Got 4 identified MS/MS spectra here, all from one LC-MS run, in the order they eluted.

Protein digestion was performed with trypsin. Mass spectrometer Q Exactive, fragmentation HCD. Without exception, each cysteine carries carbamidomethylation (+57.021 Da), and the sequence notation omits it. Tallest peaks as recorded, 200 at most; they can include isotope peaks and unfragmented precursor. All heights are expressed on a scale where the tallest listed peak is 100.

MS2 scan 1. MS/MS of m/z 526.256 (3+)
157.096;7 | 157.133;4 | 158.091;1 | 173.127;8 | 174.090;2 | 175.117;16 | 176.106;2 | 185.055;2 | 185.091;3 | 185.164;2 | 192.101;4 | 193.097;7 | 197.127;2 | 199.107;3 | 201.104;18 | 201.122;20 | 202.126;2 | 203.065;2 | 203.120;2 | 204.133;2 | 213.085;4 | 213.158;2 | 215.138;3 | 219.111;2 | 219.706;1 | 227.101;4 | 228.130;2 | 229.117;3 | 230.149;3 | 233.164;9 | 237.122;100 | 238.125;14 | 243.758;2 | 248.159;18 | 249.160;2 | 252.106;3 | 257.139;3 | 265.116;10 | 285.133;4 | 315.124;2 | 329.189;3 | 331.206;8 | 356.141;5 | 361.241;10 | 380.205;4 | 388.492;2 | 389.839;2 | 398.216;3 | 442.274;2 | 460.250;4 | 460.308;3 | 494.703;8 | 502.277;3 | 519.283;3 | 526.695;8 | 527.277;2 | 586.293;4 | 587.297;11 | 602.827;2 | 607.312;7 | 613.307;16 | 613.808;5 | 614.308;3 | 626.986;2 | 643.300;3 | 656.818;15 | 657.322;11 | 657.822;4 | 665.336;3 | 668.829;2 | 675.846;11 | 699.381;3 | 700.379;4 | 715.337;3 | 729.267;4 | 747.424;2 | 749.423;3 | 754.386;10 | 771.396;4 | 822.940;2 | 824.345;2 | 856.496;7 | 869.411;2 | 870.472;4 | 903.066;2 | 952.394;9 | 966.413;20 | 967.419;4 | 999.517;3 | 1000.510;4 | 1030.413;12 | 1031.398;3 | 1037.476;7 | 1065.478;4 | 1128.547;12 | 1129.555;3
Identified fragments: a2 (237.122); y2 (248.159); y11^2+ (613.307); y12^2+ (656.818); a2 isotope (238.125); y10 (1128.547); y12^2+ isotope (657.322); b2 (265.116); y3 (361.241); y11^2+ isotope (613.808); b6 (729.267); y12^2+ 2nd isotope (657.822); y9 (999.517); y7 (749.423); y11^2+ 2nd isotope (614.308); y10 isotope (1129.555); y4 (460.308); y2-H2O (230.149); y2 isotope (249.160)
Candidate: TYSPEEVSAMVLTK and a sodium ion in place of a proton (+21.982 Da), position not fixed by the fragments
Est. probability: 90%

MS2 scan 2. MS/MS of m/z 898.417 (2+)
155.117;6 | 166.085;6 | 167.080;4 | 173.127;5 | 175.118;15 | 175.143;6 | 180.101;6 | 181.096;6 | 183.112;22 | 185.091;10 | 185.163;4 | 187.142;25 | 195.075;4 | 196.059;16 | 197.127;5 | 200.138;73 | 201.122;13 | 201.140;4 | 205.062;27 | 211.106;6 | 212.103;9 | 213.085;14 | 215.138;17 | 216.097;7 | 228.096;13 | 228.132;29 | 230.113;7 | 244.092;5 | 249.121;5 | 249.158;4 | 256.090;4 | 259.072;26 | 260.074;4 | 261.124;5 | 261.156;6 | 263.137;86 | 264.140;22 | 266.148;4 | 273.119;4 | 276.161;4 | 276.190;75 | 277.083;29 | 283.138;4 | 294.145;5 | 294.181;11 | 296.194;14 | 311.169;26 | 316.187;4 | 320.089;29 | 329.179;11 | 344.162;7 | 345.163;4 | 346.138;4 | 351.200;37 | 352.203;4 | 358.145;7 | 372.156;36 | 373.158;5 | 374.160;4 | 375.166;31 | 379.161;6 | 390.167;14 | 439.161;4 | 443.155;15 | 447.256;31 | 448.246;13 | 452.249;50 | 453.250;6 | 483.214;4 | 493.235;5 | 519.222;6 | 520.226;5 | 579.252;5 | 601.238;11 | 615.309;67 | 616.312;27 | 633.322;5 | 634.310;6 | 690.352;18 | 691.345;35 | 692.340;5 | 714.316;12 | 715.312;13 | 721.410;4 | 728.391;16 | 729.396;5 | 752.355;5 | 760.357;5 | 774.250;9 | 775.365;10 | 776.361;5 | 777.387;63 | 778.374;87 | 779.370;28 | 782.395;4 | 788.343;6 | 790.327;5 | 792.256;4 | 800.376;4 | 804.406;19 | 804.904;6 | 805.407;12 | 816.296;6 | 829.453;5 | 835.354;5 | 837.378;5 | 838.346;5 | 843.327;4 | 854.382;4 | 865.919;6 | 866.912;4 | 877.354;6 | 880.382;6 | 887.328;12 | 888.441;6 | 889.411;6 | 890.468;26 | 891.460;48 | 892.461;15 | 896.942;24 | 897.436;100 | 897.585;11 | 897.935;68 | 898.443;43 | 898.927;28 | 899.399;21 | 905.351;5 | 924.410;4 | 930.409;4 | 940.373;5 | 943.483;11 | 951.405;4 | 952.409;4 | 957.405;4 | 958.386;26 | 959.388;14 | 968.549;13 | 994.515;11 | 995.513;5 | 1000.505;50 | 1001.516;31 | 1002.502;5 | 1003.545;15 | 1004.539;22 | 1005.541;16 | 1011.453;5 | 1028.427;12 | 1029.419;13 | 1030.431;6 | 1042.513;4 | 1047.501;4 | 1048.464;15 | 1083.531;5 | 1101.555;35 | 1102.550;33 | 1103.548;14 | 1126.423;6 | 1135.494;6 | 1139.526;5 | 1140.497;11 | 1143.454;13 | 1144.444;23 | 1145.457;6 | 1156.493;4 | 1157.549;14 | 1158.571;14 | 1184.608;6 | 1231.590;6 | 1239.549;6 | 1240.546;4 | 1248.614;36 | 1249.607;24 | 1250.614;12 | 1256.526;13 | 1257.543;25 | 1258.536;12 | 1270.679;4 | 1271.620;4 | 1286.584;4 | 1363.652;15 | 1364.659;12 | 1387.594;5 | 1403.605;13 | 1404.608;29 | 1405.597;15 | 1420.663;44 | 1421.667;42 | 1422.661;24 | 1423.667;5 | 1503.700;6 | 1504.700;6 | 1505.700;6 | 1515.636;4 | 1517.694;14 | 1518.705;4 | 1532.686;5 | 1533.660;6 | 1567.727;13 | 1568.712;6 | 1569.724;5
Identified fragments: a2 (200.138); y5 (615.309); y9 (1000.505); y4 (452.249); y13 (1420.663); y13 isotope (1421.667); y3 (351.200); y11 (1248.614); y10 (1101.555); y10 isotope (1102.550); b3 (375.166); y9 isotope (1001.516); b2 (228.132); int M[Oxidation]GD (320.089); y5 isotope (616.312); b3-CH4SO (311.169); y13 2nd isotope (1422.661); y11 isotope (1249.607); y6 (728.391); y12 (1363.652); y10 2nd isotope (1103.548); y14 (1567.727); y11 2nd isotope (1250.614); y12 isotope (1364.659); int NTI (329.179); y2 (294.181); y8 (943.483); b3-NH3 (358.145); y4 isotope (453.250); y14-CH4SO (1503.700); b2-NH3 (211.106); y14-CH4SO isotope (1504.700); p-NH3^2+ (889.411); y14-CH4SO 2nd isotope (1505.700); y11-NH3 (1231.590); p-CH4SO^2+ (865.919); y10-H2O (1083.531); y6 isotope (729.396); y7 (829.453); y13 3rd isotope (1423.667); a2 isotope (201.140); b5-CH4SO (483.214); int TGN (273.119); y3 isotope (352.203)
Candidate: NLM[Oxidation]GDFTGNTIYTGFK via the M+1 peak
Est. probability: 90%

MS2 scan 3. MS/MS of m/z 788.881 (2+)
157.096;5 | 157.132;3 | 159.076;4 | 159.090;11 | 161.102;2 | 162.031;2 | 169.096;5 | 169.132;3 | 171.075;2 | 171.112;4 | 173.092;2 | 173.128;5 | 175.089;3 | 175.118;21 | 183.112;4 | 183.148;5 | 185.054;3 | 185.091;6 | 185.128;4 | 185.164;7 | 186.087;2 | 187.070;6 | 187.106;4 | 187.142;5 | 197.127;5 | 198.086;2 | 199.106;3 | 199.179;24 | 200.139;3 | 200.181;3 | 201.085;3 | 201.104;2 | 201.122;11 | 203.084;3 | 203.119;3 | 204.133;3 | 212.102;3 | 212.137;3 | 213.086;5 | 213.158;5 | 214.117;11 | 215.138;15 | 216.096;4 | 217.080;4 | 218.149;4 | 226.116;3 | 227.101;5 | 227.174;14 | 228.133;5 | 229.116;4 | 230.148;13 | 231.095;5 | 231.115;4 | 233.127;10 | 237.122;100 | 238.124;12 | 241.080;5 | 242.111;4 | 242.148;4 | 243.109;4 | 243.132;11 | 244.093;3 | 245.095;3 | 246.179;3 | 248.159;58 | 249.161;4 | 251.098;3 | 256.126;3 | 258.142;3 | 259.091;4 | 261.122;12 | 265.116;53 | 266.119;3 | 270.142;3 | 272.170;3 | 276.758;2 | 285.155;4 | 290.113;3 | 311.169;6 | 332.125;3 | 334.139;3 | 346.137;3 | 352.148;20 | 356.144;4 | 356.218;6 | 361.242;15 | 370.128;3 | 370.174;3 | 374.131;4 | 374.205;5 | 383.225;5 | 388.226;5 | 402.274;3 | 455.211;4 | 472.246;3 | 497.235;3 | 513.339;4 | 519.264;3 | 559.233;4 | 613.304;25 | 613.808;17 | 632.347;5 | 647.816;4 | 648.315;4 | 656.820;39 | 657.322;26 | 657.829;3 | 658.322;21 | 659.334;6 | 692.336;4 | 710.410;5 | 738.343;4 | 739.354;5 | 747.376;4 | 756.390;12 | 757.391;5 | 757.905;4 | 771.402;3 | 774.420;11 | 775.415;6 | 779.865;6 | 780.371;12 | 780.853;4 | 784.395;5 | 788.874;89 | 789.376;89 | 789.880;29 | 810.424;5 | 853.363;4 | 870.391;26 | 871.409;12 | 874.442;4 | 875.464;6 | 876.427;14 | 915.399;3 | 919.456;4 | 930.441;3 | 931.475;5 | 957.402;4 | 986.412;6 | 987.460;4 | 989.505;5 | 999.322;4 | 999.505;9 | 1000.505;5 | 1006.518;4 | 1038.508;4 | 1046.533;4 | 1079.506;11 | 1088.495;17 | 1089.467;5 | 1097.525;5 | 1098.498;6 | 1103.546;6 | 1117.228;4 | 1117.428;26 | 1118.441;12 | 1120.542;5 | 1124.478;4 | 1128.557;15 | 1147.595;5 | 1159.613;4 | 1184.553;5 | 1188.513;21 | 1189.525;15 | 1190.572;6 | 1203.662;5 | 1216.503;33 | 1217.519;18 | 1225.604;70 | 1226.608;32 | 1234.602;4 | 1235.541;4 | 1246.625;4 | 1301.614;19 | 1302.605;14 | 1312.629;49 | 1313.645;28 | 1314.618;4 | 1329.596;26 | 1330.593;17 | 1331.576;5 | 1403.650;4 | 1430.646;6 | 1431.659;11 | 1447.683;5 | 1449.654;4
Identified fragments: a2 (237.122); p^2+ isotope (789.376); p^2+ (788.874); y11 (1225.604); y2 (248.159); b2 (265.116); y12 (1312.629); y12^2+ (656.820); b11 (1216.503); y11 isotope (1226.608); p^2+ 2nd isotope (789.880); b10 (1117.428); b12 (1329.596); y12^2+ isotope (657.322); y11^2+ (613.304); a11 (1188.513); b3 (352.148); y11^2+ isotope (613.808); b12 isotope (1330.593); y10 (1128.557); int LT (215.138); y3 (361.242); a11 isotope (1189.525); y2-H2O (230.148); a2 isotope (238.124); b10 isotope (1118.441); p-NH3^2+ (780.371); y9 (999.505); int VL-CO (185.164); b9 (986.412); int SP (185.091); p-H2O^2+ (779.865); b13 (1430.646); int SP-CO (157.096); int VS-H2O (169.096); y9 isotope (1000.505); int VL (213.158); int LT-H2O (197.127); int LT-CO (187.142); int PE (227.101); int VS (187.106); int MV (231.115); y12-NH3^2+ (648.315); y13^2+ (738.343); y2 isotope (249.161); y12-H2O^2+ (647.816); int SA (159.076); int MV-CO (203.119); b2 isotope (266.119); y12^2+ 2nd isotope (657.829); int E[Cation:Na]V (251.098); b3-H2O (334.139); int AM (203.084); int PE-CO (199.106); int AM-CO (175.089); int SAM (290.113); int VSA (258.142)
Candidate: TYSPEEVSAMVLTK + a sodium ion in place of a proton (+21.982 Da) (site open)
Est. probability: 90%

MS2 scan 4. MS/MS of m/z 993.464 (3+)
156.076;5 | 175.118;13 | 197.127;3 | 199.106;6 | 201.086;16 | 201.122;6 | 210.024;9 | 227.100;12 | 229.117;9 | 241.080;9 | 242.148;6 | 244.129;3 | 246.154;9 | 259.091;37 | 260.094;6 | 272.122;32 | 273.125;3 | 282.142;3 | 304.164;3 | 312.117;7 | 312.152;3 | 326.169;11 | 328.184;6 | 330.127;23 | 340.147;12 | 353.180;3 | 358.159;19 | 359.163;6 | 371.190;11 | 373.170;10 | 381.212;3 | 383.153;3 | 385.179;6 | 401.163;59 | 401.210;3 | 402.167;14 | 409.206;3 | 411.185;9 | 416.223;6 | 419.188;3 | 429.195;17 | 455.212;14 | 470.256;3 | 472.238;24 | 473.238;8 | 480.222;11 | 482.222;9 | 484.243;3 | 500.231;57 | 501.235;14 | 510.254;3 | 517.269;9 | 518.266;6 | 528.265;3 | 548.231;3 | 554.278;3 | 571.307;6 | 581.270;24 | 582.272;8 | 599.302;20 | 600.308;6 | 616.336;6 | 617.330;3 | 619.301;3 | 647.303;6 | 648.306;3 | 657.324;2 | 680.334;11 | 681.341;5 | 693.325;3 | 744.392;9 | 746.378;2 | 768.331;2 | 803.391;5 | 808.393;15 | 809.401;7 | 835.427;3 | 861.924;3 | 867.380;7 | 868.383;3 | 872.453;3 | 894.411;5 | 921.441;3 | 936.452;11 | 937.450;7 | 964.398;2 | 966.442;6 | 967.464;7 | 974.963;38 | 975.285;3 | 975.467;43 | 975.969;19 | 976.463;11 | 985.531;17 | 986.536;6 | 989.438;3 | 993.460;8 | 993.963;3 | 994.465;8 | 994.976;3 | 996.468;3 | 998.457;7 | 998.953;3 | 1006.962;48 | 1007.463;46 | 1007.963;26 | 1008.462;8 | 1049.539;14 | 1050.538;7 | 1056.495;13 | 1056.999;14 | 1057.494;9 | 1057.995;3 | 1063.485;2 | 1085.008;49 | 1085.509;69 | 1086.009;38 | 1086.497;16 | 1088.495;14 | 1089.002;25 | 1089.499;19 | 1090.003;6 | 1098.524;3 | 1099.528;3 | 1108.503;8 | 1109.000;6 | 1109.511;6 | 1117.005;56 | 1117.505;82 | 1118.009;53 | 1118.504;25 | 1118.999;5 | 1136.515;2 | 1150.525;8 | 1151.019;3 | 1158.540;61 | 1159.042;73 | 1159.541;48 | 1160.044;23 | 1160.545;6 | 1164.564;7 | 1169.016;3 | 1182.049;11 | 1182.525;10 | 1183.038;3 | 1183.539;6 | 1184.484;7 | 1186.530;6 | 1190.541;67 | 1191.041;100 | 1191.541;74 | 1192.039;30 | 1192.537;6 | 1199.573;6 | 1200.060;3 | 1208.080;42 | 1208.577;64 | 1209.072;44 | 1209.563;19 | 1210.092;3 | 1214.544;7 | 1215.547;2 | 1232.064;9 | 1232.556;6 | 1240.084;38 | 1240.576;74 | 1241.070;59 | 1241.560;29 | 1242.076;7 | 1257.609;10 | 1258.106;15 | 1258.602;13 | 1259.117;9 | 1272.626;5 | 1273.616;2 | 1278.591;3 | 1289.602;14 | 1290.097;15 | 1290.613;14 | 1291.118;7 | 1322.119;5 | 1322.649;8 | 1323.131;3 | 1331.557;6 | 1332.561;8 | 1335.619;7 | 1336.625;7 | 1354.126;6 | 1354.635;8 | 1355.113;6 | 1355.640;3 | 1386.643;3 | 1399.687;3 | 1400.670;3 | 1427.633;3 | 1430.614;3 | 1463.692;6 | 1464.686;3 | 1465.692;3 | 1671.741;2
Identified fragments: y22^2+ isotope (1191.041); y21^2+ isotope (1117.505); y23^2+ isotope (1240.576); y22^2+ 2nd isotope (1191.541); y22-CH4SO^2+ isotope (1159.042); y21-CH4SO^2+ isotope (1085.509); y22^2+ (1190.541); y23-CH4SO^2+ isotope (1208.577); y22-CH4SO^2+ (1158.540); y23^2+ 2nd isotope (1241.070); b4 (401.163); b5 (500.231); y21^2+ (1117.005); y21^2+ 2nd isotope (1118.009); y21-CH4SO^2+ (1085.008); y19^2+ (1006.962); y22-CH4SO^2+ 2nd isotope (1159.541); y19^2+ isotope (1007.463); y23-CH4SO^2+ 2nd isotope (1209.072); y19-CH4SO^2+ isotope (975.467); y23-CH4SO^2+ (1208.080); y23^2+ (1240.084); y21-CH4SO^2+ 2nd isotope (1086.009); y19-CH4SO^2+ (974.963); int EE (259.091); b3 (272.122); y22^2+ 3rd isotope (1192.039); y19^2+ 2nd isotope (1007.963); y21^2+ 3rd isotope (1118.504); y20^2+ isotope (1089.002); a5 (472.238); y5 (581.270); int AEE (330.127); y22-CH4SO^2+ 3rd isotope (1160.044); b6 (599.302); y19-CH4SO^2+ 2nd isotope (975.969); y23-CH4SO^2+ 3rd isotope (1209.563); y20^2+ 2nd isotope (1089.499); int EEV (358.159); y9-CH4SO (985.531); int AEEV (429.195); int AE (201.086); y24^2+ isotope (1290.097); y24-CH4SO^2+ isotope (1258.106); y7 (808.393); y24^2+ (1289.602); y20-CH4SO^2+ isotope (1056.999); b5 isotope (501.235); y9 (1049.539); y20^2+ (1088.495); b4 isotope (402.167); y20-CH4SO^2+ (1056.495); y24-CH4SO^2+ 2nd isotope (1258.602); y1 (175.118); int EEV-H2O (340.147); y19-CH4SO^2+ 3rd isotope (976.463); y8 (936.452); y4 (480.222); y6 (680.334); y24-CH4SO^2+ (1257.609); a4 (373.170); y20-CH4SO^2+ 2nd isotope (1057.494); y5-CH4SO (517.269); y7-CH4SO (744.392); b5-H2O (482.222); int EV (229.117); int EE-H2O (241.080); y2 (246.154); p^3+ (993.460); y25^2+ isotope (1354.635); y19^2+ 3rd isotope (1008.462); y5 isotope (582.272); a5 isotope (473.238); y21-NH3^2+ (1108.503); y8 isotope (937.450); y12 (1335.619); y10 (1164.564); y7 isotope (809.401); y9 isotope (1050.538); int AEE-H2O (312.117); y19-NH3^2+ (998.457); y12 isotope (1336.625); y21-NH3^2+ 2nd isotope (1109.511); b6 isotope (600.308); y20^2+ 3rd isotope (1090.003); int EEV isotope (359.163); b9 (966.442); int EVV (328.184); y21-NH3^2+ isotope (1109.000); y9-CH4SO isotope (986.536); y14 (1463.692); int LQ (242.148); y4-CH4SO (416.223); int VT (201.122); y6-CH4SO (616.336); a6 (571.307); int EE isotope (260.094); y25^2+ (1354.126); b8 (803.391); y6 isotope (681.341); y8-CH4SO (872.453); y20-CH4SO^2+ 3rd isotope (1057.995); b3 isotope (273.125); b4-H2O (383.153); y14-CH4SO (1399.687); y14 2nd isotope (1465.692); y14 isotope (1464.686); y19-NH3^2+ isotope (998.953); a3 (244.129); y11 (1278.591); int VFG (304.164); b7 (746.378)
Candidate: AAEEVVFGYPEVTTGAGNDLQQVTSM[Oxidation]AR plus a sodium ion in place of a proton (+21.982 Da), site not determined
Est. probability: 90%